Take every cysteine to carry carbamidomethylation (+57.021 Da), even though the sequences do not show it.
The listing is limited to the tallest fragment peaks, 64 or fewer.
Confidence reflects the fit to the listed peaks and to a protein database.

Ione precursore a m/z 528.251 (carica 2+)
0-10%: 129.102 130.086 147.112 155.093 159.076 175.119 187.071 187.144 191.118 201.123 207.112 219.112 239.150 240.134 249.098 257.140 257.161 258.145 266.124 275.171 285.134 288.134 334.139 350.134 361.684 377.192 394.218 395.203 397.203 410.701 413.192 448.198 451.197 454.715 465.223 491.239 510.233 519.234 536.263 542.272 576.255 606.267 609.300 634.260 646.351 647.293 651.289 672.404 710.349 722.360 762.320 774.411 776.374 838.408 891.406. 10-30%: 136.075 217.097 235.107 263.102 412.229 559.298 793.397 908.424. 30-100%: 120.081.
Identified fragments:
F immonium 120.081
b_2 263.102
a_2 235.107
y_6 793.397
y_3 412.229
y_7 908.424
y_4 559.298
Y immonium 136.075
y_5 722.360
y_2-17 258.145
int. HQ 266.124
b_3 334.139
y_1 147.112
y_2 275.171
y_2-18 257.161
y_1-18 129.102
int. FH 285.134
int. FHQ 413.192
int. AYFH 519.234
y_1-17 130.086
int. YFH 448.198
int. DA-28 159.076
y_6^2 397.203
y_7-17 891.406
int. DAY 350.134
int. FH-28 257.140
y_6-17 776.374
y_3-18 394.218
y_5^2 361.684
int. YFHQ 576.255
y_7^2 454.715
y_4-17 542.272
y_3-17 395.203
int. DA 187.071
Best candidate: FDAYFHQK (0.99)
Modified residues: none | Theoretical neutral mass: 1054.4872 Da | Intensity explained: 81% | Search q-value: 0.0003 | Precursor neutral mass: 1054.487 Da | Stretches of unproven order: none

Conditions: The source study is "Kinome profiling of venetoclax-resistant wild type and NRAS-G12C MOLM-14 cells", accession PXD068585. The biological material was derived from Homo sapiens. The sample: strain: MOLM-14; material: cells; genotype: NRAS G12C; extract: multiplexed kinase inhibitor bead enrichment. The digesting enzyme was trypsin. Instrument: Q Exactive HF; fragmentation: HCD.